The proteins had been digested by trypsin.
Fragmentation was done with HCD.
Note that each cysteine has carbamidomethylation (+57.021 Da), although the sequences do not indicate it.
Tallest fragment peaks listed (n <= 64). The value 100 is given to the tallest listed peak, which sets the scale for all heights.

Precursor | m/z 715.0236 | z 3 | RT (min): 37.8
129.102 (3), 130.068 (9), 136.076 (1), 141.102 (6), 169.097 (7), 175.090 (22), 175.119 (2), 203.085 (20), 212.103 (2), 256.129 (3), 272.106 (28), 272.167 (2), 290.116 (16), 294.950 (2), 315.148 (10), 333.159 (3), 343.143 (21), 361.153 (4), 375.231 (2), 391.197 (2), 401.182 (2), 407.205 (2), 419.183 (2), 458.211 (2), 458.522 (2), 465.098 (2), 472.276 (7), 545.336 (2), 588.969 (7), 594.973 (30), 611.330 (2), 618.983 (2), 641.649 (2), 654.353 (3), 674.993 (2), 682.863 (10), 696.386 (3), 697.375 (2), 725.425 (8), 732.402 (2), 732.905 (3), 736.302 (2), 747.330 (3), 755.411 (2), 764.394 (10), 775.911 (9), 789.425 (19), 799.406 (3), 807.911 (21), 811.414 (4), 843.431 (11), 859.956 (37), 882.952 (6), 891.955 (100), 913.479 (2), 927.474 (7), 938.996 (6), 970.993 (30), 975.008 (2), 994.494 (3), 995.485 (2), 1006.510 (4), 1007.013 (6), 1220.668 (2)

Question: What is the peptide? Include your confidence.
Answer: MASAPASYGSTTTKPM[Oxidation]GLLSR
Chance of being right: 0.99

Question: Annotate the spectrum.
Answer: y1 +R (175.119); y3 +LS (375.231); y5 +GL (545.336); y7 +PM[Oxidation] (789.425); y11 (1220.668); y12++ +S (654.353); y13++ +G (682.863); y14++ +Y (764.394); y15++ +S (807.911); y16++ +A (843.431); y17++ +P (891.955); y18++ +A (927.474); y19++ +S (970.993); y20++ +A (1006.510); b2 +MA (203.085); b3 +S (290.116); b4 +A (361.153); b5 +P (458.211); y7-CH4SO (725.425); y15-CH4SO++ (775.911); y15-NH3++ (799.406); y17-CH4SO++ (859.956); y17-H2O++ (882.952); y19-CH4SO++ (938.996); b3-H2O (272.106); b4-H2O (343.143); a2 (175.090); a4 (333.159); AP-CO internal (141.102); AP internal (169.097); SAP internal (256.129); imm(Y) (136.076); y20++ isotope (1007.013)